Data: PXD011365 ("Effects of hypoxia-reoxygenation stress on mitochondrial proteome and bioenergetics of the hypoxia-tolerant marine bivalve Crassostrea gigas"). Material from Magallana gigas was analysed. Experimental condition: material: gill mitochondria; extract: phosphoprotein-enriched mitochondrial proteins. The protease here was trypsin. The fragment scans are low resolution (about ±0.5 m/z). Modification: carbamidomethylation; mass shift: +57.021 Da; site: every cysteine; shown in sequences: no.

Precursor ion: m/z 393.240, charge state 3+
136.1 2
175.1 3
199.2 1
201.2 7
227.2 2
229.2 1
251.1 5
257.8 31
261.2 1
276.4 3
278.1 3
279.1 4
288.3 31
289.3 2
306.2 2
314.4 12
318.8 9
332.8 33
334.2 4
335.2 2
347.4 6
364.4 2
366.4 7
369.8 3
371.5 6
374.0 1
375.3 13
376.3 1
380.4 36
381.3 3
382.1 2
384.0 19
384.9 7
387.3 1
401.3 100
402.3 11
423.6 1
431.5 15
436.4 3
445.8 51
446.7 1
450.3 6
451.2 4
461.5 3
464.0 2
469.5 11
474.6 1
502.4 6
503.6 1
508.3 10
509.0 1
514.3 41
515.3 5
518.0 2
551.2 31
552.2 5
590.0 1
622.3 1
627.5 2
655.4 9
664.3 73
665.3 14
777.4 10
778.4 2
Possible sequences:
- HQGLDIILIR (prob. 99%)
Elemental formula: C53H92N16O14 | Calculated mass: 1176.6979 Da | Backbone bonds with an ion: 6 of 9 | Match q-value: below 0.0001 | Observed mass: 1176.698 Da
Fragment assignments: y1 at 175.1, y3^2+ at 201.2, y4^2+ at 257.8, b5^2+ at 276.4, y2 at 288.3, y5^2+ at 314.4, b6^2+ at 332.8, b7-18^2+ at 380.4, y3 at 401.3, y3 isotope at 402.3, b4 at 436.4, b8^2+ at 445.8, b9^2+ at 502.4, y4 at 514.3, y4 isotope at 515.3, b5 at 551.2, b5 isotope at 552.2, b6 at 664.3, b6 isotope at 665.3, b7 at 777.4, b7 isotope at 778.4